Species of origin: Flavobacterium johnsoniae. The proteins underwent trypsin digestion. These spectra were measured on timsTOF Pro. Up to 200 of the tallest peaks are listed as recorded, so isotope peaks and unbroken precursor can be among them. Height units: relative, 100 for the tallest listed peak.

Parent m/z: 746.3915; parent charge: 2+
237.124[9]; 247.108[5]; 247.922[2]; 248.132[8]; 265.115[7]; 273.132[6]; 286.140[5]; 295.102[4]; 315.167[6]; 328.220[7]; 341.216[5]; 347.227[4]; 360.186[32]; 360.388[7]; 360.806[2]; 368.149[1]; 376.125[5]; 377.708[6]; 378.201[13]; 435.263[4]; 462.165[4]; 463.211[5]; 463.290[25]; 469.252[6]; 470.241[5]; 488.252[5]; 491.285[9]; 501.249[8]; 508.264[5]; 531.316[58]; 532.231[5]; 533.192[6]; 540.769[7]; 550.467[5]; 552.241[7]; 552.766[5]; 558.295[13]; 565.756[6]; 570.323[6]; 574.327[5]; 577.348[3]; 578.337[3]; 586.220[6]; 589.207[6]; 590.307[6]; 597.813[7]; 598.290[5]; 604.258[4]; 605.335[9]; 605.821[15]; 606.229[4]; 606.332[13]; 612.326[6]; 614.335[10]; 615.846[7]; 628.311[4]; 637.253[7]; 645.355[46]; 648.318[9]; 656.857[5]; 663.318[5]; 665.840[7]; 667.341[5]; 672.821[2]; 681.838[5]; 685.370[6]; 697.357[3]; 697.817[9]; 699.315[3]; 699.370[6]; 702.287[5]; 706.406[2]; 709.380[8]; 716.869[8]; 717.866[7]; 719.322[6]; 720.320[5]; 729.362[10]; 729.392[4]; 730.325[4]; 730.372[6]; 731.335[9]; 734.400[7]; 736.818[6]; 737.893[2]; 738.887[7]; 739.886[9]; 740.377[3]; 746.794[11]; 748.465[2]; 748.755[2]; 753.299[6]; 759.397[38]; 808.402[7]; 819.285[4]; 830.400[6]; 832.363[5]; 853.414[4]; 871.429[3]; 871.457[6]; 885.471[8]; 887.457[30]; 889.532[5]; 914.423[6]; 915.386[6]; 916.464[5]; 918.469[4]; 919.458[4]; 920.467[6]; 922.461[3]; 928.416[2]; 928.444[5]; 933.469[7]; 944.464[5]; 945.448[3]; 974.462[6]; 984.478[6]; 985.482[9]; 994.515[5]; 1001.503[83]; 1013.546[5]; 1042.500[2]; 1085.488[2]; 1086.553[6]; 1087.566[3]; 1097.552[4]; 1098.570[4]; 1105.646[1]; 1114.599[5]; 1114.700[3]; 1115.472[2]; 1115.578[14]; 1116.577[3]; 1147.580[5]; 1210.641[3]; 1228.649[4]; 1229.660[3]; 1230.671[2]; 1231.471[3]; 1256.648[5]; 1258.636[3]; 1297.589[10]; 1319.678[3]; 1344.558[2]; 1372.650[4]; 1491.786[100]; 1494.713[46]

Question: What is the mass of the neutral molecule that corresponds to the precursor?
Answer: Mass (neutral) 1490.768 Da, computed as (m/z − 1.00728) × 2.

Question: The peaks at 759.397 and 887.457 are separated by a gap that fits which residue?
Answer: The residue matching the gap of 128.060 is glutamine (Q), residue mass 128.059.

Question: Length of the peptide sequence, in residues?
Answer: Its length is 13 residues.

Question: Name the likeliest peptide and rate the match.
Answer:
* YTLINQNNPSLSK, 0.99

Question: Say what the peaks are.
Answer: a2 (237.124), b2-H2O (247.108), b2 (265.115), int TLI (328.220), int LIN (341.216), y3 (347.227), b3-H2O (360.186), b3 (378.201), a4 (463.290), b4 (491.285), y9++ (501.249), y5 (531.316), b5 (605.335), y11-NH3++ (605.821), y11++ (614.335), y6 (645.355), y7 (759.397), b7-NH3 (830.400), y8 (887.457), b8-NH3 (944.464), y9-NH3 (984.478), y9 (1001.503), y10-NH3 (1097.552), y10 (1114.599), y11-NH3 (1210.641), b11 (1258.636)